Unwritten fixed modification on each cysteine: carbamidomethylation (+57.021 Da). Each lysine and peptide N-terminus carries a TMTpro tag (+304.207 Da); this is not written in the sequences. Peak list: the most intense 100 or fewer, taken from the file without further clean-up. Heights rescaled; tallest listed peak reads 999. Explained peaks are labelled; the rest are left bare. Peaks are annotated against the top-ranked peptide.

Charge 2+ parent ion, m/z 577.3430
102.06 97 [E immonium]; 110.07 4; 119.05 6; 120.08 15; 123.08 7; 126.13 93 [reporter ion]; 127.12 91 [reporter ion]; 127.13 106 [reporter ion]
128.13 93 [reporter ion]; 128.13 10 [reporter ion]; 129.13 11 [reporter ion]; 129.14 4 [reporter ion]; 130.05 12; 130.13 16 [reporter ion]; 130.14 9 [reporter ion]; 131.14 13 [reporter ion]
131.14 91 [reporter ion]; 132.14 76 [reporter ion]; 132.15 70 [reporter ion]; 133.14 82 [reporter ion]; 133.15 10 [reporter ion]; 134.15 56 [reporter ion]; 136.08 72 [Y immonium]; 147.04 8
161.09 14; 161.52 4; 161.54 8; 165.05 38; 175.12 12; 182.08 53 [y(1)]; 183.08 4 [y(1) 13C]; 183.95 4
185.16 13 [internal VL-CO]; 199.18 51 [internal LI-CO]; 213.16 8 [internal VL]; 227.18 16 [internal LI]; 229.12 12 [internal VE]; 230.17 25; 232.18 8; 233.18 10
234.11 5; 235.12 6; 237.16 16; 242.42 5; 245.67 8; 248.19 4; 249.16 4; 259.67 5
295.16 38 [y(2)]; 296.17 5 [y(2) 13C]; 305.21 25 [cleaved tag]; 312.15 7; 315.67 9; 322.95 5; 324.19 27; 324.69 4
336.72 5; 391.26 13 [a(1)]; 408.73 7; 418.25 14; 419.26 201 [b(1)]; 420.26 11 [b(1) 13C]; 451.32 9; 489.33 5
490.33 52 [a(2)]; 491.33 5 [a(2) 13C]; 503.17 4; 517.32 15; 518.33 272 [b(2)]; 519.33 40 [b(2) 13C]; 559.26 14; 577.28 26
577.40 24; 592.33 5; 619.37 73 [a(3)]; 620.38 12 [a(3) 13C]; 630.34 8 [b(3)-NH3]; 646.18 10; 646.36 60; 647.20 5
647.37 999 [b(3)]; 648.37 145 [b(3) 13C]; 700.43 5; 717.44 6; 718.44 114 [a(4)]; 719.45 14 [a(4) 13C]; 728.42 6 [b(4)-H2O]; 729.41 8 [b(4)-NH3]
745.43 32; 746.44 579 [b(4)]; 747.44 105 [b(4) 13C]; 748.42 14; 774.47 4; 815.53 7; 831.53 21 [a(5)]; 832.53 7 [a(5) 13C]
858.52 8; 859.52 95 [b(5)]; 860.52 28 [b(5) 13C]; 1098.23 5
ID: NVEVLIY (0.99)
Chemical formula: C48[13C]7H89N9[15N]2O15; Calculated mass: 1152.6715 Da; Error: -0.1 ppm; Explained intensity: 88%; Specificity: one end was not made by the enzyme; Stretches of unproven order: none

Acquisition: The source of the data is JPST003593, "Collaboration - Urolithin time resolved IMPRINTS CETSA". Sample organism: Homo sapiens. Recorded for this sample: strain: HEK293; material: cells; fraction: 8. Protease: trypsin. How were the spectra acquired? On Q Exactive, using HCD.